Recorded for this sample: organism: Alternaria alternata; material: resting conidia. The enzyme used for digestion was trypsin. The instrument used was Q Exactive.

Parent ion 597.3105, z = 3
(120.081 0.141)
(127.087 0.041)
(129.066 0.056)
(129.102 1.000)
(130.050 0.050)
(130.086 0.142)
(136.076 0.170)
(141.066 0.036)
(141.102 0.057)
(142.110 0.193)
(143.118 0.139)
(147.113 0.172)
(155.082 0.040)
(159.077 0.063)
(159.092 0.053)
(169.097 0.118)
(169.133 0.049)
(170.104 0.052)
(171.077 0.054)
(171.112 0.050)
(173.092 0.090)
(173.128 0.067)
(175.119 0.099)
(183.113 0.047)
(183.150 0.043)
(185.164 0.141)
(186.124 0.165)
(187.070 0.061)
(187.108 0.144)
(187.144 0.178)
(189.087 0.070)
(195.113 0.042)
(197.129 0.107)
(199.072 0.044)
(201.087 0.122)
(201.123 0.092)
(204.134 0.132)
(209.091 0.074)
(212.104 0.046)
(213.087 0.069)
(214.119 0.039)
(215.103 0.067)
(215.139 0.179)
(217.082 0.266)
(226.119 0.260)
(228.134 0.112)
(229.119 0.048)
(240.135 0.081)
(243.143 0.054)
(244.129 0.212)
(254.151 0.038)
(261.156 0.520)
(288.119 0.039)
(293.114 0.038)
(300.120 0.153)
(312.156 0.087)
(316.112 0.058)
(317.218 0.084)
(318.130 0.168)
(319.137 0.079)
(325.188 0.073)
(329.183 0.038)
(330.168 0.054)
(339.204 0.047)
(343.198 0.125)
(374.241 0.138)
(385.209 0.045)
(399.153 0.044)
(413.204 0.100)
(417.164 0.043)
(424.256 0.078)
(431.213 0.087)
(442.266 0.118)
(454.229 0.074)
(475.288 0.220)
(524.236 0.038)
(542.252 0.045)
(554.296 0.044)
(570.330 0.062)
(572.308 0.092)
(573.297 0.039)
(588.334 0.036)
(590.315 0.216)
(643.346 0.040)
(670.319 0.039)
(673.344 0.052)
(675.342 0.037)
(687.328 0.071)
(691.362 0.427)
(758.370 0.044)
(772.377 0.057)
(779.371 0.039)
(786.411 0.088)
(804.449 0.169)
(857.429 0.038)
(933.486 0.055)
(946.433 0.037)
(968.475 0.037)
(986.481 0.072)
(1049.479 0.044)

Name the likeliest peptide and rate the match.
1. VDKVQTDAELTDTINK (99%)

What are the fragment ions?
y1-H2O 129.102, y1-NH3 130.086, y1 147.113, a2 187.108, b2 215.103, y2-NH3 244.129, y2 261.156, internal TDA 288.119, internal TDT-H2O 300.120, internal LTD-H2O 312.156, internal DAE 316.112, internal TDT 318.130, b3-H2O 325.188, internal VQT 329.183, internal LTD 330.168, b3 343.198, y3 374.241, internal TDAE 417.164, b4-H2O 424.256, internal LTDT 431.213, b4 442.266, y4 475.288, b5 570.330, y5-H2O 572.308, y5 590.315, y6-H2O 673.344, y6 691.362, y7 804.449, b8 857.429, y8 933.486, b9-H2O 968.475, b9 986.481

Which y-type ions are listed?
y1, y2, y3, y4, y5, y6, y7 and y8.

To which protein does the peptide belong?
NAD-specific glutamate dehydrogenase (AA0117_g5163, A0A177DJR7, Alternaria alternata), residues 471 to 486.